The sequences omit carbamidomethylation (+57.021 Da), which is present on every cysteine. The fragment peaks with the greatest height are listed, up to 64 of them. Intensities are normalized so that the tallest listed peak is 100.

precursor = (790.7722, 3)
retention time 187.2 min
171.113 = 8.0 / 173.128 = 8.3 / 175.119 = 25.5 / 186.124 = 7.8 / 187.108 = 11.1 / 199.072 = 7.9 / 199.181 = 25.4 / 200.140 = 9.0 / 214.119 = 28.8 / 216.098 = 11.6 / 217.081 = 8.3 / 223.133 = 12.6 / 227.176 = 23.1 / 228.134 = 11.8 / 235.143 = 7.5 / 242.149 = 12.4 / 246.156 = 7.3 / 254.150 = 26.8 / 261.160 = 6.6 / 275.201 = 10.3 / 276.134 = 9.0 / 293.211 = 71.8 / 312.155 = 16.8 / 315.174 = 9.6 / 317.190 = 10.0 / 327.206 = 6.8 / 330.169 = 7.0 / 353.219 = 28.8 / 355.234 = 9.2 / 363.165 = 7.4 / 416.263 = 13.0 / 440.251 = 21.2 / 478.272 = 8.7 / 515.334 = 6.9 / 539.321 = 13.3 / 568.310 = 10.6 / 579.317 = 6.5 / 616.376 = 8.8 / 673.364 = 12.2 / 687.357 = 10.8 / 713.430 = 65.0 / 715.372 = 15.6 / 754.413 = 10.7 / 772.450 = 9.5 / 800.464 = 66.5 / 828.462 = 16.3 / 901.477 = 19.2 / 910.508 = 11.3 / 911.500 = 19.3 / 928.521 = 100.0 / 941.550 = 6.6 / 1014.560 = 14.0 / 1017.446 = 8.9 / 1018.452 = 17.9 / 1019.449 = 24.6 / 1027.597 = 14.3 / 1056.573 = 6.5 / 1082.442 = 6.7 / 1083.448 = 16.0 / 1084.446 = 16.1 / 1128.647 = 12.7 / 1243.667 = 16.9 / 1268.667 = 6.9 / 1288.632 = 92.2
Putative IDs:
1. VSPK(fo)VSQFLLDTVQSPTVVAAR [more likely than not, 75%]
2. (fo)-VSPKVSQFLLDTVQSPTVVAAR [less likely, 10%]
3. none of these [less likely, 15%]
Positional isomers that this scan does not fully resolve.
Species: Taeniopygia guttata
Peak annotations, assuming the first: 175.119 [y1], 246.156 [y2], 317.190 [y3], 416.263 [y4], 515.334 [y5], 616.376 [y6], 713.430 [y7], 800.464 [y8], 928.521 [y9], 1027.597 [y10], 1128.647 [y11], 1243.667 [y12], 187.108 [b2], 440.251 [b4], 539.321 [b5], 754.413 [b7], 901.477 [b8], 1014.560 [b9], 910.508 [y9-H2O], 911.500 [y9-NH3], 261.160 [b5-H2O(2+)], 171.113 [int(VA)], 199.072 [int(DT-H2O)], 199.181 [int(LL-CO)], 200.140 [int(VQ-CO)], 216.098 [int(SQ)], 217.081 [int(DT)], 227.176 [int(LL)], 228.134 [int(VQ)], 242.149 [int(VAA)], 254.150 [int(PK(fo))], 276.134 [int(QF)], 312.155 [int(LDT-H2O)], 330.169 [int(LDT)], 353.219 [int(PK(fo)V)], 363.165 [int(SQF)], 568.310 [int(PK(fo)VSQ)]

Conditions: Species sampled: Taeniopygia guttata. Sample conditions: run type: fraction series; extract: RIPA buffer protein extract, SDS-PAGE in-gel tryptic digest. The digesting enzyme was trypsin. For these measurements the instrument was Q Exactive and fragmentation was done by HCD.